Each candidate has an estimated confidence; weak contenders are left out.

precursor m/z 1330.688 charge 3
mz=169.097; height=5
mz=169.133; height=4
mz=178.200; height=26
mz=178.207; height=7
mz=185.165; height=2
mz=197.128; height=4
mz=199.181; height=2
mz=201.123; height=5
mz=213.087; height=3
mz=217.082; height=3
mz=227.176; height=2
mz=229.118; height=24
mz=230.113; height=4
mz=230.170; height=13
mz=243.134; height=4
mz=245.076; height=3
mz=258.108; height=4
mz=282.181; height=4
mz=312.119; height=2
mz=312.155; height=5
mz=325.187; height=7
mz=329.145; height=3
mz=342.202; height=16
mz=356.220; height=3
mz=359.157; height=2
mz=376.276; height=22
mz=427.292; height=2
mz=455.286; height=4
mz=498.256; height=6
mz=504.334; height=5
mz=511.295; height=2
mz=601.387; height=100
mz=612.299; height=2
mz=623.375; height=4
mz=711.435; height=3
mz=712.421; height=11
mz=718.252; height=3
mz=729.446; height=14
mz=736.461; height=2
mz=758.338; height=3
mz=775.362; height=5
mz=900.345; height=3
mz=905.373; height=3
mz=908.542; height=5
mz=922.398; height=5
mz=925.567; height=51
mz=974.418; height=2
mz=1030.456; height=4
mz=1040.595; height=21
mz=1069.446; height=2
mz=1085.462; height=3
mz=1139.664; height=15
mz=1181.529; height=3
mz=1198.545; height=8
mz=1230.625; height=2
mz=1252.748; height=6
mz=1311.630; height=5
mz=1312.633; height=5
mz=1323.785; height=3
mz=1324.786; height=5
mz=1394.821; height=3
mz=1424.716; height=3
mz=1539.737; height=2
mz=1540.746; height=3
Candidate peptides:
- VELLPALTDNYM(ox)YLIIDEDTQEAAIVDPVQPQK(tmt) (confident, 99%)
Modifications: oxidation on M12 and a TMT 6/10/11-plex tag on K33 | Elemental formula: C176[13C]4H286N39[15N]O59S | Calculated monoisotopic mass: 3989.0434 Da | From protein: Hydroxyacylglutathione hydrolase, mitochondrial (Hagh, Q99KB8) | Location: 52-84 | Organism: Mus musculus | Order taken from the database: V1-E2, P5-A6, T8-Y13, L14-E22, P28-V29
Peak assignments:
169.10: int. PA
169.13: int. PV-CO
197.13: int. PV
199.18: int. LL-CO
201.12: a2+
213.09: int. DP
217.08: int. TD
227.18: int. LL
229.12: b2+
230.11: int. TQ
230.17: whole tag
243.13: int. EL
245.08: int. DE
258.11: int. QE
282.18: int. LPA
312.16: int. VDP
325.19: int. PVQ
329.15: int. QEA
342.20: b3+
356.22: int. ELL
359.16: int. TQE
376.28: y1+
427.29: a4+
455.29: b4+
498.26: int. PALTD
504.33: y2+
601.39: y3+
612.30: int. PALTDN
623.38: b6+
711.44: y4-H2O+
712.42: y4-NH3+
729.45: y4+
736.46: b7+
908.54: y6-NH3+
925.57: y6+
1040.60: y7+
1139.66: y8+
1252.75: y9+
1323.79: y10+
1394.82: y11+
1539.74: b13+
1540.75: b13+ M+1

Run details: The biological material was derived from Mus musculus. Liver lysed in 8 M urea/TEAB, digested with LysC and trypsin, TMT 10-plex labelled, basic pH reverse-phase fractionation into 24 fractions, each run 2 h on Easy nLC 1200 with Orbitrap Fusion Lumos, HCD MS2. Experimental condition: run type: fraction series; material: liver; genotype: Hlcs floxed; time: 24 h fasted; tmt mix: eGFP-injected control and iCre-injected Hlcs liver knockout; fraction: 16. Digestion protease: trypsin. Data were collected with HCD fragmentation on Orbitrap Fusion Lumos.